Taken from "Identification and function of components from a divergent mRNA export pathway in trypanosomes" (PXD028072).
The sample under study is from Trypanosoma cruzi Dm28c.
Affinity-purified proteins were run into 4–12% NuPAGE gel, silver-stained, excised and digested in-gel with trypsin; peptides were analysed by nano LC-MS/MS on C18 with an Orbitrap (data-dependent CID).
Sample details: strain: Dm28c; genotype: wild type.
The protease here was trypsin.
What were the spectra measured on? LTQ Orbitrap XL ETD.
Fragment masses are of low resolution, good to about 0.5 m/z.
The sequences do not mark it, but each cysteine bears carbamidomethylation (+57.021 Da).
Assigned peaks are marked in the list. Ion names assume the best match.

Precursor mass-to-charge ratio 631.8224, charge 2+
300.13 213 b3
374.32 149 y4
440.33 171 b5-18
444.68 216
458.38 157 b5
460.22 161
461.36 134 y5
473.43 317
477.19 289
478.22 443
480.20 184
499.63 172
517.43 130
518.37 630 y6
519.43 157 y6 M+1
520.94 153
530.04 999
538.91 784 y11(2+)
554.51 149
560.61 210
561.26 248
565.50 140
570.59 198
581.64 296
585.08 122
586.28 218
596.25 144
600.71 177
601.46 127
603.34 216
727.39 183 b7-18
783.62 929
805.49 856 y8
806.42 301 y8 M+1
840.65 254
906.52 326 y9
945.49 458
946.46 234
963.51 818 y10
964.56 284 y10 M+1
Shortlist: {"DALGTWTGSLGGK": "99%"}
Modified residues: none
Chemical formula: C55H87N15O19
Calculated monoisotopic mass: 1261.6303 Da
Error: -0.0 ppm
Bond coverage: 7 of 12
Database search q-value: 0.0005
Measured neutral mass: 1261.630 Da